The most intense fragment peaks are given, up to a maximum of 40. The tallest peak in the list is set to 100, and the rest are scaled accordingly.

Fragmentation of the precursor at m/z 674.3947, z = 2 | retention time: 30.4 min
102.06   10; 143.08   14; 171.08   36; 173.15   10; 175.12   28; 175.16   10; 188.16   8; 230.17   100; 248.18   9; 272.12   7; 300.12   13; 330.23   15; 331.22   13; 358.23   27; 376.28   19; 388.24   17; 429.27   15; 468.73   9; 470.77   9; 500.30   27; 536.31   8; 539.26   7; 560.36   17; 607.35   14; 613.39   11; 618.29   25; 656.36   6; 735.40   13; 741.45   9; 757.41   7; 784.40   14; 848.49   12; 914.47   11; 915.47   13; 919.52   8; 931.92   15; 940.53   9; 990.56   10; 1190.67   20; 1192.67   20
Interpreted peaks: 230.17 = intact tag; 500.30 = b3; 358.23 = b1; 376.28 = y1; 330.23 = a1; 429.27 = b2; 607.35 = y3; 735.40 = y4; 848.49 = y5; 613.39 = b4; 990.56 = y7; 741.45 = b5; 919.52 = y6; 536.31 = y2
Proposed sequence: (+229.16)-QAALQAC(+57.02)K(+229.16), probability 0.99
Mods: a TMT 6/10/11-plex tag on the N-terminus, carbamidomethylation on C7 and a TMT 6/10/11-plex tag on K8
Molecular formula: C52[13C]8H104N14[15N]2O16S
Precursor error: +0.2 ppm
Bond coverage: 7 of 7
Protein match: ArfGAP with GTPase domain, ankyrin repeat and PH domain 2 (AGAP2, I3KIA3)
Position in protein: 576-583
Protein's organism: Oreochromis niloticus
Measured neutral mass: 1346.775 Da
Stretches of unproven order: none

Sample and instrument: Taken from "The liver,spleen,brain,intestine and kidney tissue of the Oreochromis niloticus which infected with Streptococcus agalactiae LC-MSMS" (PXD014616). Derived from Oreochromis niloticus niloticus. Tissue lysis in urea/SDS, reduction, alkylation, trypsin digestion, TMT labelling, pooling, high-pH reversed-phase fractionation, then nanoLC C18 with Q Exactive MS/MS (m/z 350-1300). Experimental condition: fraction: 5. Protein cleavage by trypsin. MS instrument: Q Exactive | fragmentation: HCD.